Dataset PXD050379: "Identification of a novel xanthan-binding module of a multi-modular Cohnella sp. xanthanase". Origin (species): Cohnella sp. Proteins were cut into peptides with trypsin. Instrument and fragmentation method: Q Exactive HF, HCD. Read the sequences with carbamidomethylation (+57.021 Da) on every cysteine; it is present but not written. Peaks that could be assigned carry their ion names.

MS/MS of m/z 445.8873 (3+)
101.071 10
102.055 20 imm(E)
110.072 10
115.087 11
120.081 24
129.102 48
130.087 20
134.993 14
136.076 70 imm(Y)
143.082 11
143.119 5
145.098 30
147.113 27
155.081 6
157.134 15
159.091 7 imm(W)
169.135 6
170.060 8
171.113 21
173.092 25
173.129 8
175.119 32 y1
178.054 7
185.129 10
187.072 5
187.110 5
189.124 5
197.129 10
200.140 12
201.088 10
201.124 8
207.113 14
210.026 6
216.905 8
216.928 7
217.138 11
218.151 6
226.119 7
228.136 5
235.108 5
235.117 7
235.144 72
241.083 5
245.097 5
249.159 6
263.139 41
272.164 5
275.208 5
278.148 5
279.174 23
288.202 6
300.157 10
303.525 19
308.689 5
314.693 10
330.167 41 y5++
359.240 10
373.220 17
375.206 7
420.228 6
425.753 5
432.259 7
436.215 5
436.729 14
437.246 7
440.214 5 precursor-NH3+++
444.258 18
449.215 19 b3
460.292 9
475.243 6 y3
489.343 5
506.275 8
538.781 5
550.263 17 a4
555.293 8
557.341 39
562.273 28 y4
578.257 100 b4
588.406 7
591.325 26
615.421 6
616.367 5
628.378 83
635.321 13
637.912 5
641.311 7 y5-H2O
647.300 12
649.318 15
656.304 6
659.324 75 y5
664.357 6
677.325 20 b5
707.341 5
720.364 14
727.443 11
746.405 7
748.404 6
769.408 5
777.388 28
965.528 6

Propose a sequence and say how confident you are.
RYEEVPSNWR
Assignment confidence: 0.99

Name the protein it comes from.
Carbamoyl phosphate synthase small chain (carA, A0ABT6TI76, Cohnella hashimotonis), residues 82 to 91.

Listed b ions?
b3, b4 and b5.

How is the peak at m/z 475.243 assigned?
What appears at m/z 475.243 is y3, namely the last 3 residues (NWR), charge 1+.

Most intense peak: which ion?
You are looking at b4 at m/z 578.257, which corresponds to the first 4 residues (RYEE), charge 1+.